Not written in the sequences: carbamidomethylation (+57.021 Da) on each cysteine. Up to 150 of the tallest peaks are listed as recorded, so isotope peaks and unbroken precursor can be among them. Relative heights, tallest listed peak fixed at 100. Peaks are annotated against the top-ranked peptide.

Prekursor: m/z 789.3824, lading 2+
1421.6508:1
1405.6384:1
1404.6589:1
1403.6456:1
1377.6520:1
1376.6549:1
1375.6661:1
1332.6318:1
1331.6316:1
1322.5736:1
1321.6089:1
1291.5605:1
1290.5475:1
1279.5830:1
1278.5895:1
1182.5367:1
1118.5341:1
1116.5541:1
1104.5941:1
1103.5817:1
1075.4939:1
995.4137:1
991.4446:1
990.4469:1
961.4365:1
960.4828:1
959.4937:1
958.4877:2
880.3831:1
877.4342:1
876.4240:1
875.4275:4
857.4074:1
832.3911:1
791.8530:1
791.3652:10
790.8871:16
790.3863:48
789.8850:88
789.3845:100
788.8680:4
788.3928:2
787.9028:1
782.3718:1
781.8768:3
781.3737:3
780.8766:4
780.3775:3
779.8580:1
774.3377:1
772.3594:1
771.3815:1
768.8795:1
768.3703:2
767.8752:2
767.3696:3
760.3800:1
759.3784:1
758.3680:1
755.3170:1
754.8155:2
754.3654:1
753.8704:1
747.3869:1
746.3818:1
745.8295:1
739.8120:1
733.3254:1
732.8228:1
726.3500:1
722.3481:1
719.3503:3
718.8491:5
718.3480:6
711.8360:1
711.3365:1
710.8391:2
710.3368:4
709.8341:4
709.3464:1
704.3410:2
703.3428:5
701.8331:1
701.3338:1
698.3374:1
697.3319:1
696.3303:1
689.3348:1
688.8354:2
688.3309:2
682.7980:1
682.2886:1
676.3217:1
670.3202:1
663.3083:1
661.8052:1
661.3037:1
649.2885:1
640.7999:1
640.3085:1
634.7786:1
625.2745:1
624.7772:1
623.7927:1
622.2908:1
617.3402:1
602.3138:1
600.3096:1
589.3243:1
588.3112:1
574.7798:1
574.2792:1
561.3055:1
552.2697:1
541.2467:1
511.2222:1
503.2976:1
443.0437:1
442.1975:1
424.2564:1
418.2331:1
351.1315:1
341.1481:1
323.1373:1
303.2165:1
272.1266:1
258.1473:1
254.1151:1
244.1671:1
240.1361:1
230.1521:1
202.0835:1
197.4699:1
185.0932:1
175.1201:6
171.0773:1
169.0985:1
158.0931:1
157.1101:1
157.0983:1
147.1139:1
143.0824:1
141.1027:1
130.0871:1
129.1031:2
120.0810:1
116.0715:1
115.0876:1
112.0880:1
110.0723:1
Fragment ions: no assignments
Best hit: no peptide assigned
Neutral mass: 1576.750 Da

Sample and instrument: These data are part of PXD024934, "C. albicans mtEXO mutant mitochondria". Material from Candida albicans was analysed. Digestion protease: trypsin. Fragmentation: HCD; instrument: LTQ Orbitrap Elite.